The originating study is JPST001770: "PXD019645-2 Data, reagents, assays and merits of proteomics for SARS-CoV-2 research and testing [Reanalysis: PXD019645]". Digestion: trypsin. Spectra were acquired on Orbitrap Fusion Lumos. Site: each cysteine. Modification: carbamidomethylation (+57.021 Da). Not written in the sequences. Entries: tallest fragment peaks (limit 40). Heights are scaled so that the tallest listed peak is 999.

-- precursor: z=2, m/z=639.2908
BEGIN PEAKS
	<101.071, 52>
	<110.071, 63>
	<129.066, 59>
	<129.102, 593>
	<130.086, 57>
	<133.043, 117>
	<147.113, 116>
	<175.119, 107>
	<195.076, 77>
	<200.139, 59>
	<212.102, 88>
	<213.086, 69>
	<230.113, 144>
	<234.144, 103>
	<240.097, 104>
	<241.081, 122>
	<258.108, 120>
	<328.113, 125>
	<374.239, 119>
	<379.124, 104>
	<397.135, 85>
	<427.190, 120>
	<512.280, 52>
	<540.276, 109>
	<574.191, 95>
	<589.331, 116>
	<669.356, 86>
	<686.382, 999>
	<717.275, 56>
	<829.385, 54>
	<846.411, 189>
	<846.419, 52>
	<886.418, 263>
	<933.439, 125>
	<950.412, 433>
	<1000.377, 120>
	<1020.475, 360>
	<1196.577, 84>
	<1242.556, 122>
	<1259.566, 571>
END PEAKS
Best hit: QESSCPSQNLK [0.99]
Elemental formula: C50H84N16O21S
Calculated monoisotopic mass: 1276.5718 Da
Backbone bonds with an ion: 7 of 10
Residues whose order the peaks leave open: Q1-E2, S7-Q8, N9-L10
Ion assignments: 147.11 -> y1 +K | 374.24 -> y3 +NL | 589.33 -> y5 +SQ | 686.38 -> y6 +P | 846.41 -> y7 +C | 933.44 -> y8 +S | 1020.48 -> y9 +S | 258.11 -> b2 +QE | 129.10 -> y1-H2O | 130.09 -> y1-NH3 | 669.36 -> y6-NH3 | 829.39 -> y7-NH3 | 240.10 -> b2-H2O | 241.08 -> b2-NH3 | 328.11 -> b3-NH3 | 574.19 -> b5-H2O | 1000.38 -> b9-H2O | 101.07 -> a1 | 230.11 -> a2 | 427.19 -> int. PSQN | 540.28 -> int. PSQNL | 133.04 -> Imm-C(cam)